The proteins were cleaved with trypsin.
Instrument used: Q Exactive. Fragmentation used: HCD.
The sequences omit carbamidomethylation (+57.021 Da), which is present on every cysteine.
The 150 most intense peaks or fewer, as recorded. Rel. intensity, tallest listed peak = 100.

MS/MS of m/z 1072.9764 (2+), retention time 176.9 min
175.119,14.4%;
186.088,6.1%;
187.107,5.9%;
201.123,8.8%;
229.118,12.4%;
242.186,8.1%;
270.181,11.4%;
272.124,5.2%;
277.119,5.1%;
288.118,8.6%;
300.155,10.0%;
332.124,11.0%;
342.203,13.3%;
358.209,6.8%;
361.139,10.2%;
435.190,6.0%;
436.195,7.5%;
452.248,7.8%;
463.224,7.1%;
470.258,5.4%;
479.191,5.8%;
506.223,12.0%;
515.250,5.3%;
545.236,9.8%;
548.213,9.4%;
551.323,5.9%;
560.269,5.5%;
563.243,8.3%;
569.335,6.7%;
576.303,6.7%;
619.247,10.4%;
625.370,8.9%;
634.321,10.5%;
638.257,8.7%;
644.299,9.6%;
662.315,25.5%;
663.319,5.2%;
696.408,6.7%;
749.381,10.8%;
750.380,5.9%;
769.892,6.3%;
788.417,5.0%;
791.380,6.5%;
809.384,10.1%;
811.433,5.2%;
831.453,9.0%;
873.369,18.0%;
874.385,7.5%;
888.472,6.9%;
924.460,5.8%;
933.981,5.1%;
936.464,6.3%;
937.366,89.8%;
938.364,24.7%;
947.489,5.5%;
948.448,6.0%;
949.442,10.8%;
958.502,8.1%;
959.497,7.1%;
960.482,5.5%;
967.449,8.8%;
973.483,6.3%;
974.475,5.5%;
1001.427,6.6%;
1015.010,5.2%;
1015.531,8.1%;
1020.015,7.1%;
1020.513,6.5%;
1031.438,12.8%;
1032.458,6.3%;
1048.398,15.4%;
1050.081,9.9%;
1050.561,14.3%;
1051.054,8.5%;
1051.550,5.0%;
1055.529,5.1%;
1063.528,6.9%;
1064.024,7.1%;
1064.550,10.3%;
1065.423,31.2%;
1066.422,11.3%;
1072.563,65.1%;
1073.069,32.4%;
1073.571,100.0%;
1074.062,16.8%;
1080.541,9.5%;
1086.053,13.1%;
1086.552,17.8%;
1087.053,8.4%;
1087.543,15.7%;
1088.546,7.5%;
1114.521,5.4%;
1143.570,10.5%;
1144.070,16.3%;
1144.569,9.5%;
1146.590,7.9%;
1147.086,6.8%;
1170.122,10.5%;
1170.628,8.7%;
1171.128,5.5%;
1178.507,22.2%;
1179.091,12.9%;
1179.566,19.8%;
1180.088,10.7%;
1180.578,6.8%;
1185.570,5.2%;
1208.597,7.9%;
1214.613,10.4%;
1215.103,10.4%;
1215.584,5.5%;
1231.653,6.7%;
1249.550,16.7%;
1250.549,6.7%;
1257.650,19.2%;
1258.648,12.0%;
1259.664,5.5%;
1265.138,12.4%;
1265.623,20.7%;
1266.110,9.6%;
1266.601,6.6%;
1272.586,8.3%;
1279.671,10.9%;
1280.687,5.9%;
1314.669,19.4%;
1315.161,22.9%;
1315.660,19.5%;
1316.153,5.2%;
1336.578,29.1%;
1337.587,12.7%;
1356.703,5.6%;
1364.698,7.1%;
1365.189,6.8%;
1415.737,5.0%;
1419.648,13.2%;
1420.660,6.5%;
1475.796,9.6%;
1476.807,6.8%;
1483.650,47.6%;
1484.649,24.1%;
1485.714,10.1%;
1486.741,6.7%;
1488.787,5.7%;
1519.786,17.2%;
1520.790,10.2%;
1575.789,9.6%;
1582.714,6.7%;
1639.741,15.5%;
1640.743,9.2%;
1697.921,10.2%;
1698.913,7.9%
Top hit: TGEFAGVFSAIQPSDSDM[Oxidation]GGR
Est. probability: 99%
Could also be: none found
Mods: oxidation on M18
Elemental formula: C90H137N25O34S
Calculated mass: 2143.9480 Da
Error: -4.6 ppm
Matched intensity: 34%
Bond coverage: 13 of 20
Neutral mass: 2143.938 Da
Specificity: one end was not made by the enzyme
Residues the ladder does not order: T1-E3, P13-D15, S16-D17, M18-G20
Interpreted peaks: 175.119: y1, 436.195: y4, 638.257: y6, 937.366: y9, 1065.423: y10, 1178.507: y11, 1249.550: y12, 1336.578: y13, 1483.650: y14, 1582.714: y15, 1639.741: y16, 288.118: b3, 435.190: b4, 506.223: b5, 563.243: b6, 662.315: b7, 809.384: b8, 967.449: b10, 1080.541: b11, 1208.597: b12, 873.369: y9-CH4SO, 1001.427: y10-CH4SO, 1048.398: y10-NH3, 1272.586: y13-CH4SO, 1419.648: y14-CH4SO, 545.236: b6-H2O, 644.299: b7-H2O, 791.380: b8-H2O, 949.442: b10-H2O, 634.321: a7, 663.319: b7 isotope, 938.364: y9 isotope, 1066.422: y10 isotope, 1250.549: y12 isotope, 1337.587: y13 isotope, 1420.660: y14-CH4SO isotope, 1484.649: y14 isotope, 1640.743: y16 isotope